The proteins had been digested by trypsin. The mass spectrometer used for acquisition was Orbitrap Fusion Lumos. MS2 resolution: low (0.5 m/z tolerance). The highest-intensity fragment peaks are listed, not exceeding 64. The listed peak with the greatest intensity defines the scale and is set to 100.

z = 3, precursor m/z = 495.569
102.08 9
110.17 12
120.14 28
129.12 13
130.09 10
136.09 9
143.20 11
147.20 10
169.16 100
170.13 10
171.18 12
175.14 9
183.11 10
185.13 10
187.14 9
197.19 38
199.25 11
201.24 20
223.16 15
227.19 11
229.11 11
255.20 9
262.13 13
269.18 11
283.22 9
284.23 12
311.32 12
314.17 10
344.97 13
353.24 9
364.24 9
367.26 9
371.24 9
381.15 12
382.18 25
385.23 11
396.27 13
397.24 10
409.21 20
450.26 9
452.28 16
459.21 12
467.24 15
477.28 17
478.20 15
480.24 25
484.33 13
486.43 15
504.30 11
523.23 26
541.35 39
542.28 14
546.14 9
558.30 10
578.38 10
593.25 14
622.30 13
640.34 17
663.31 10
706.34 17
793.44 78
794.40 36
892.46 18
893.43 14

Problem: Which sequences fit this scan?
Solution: VETDFAAEVAAM[+15.9949]SK
Confidence in the match: secure
Competing matches: -

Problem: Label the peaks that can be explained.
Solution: 120.14 Imm-F | 523.23 y5 | 452.28 y4 | 129.12 y1-18 | 622.30 y6 | 381.15 y3 | 229.11 b2 | 147.20 y1 | 663.31 b6 | 578.38 y11^2+

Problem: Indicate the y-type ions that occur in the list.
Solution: y1, y3, y4, y5, y6 and y11.

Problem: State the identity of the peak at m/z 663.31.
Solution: m/z 663.31: b6, the first 6 residues (VETDFA), charge 1+.

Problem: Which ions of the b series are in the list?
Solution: b2 and b6.

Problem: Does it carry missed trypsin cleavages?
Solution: Missed cleavages: none.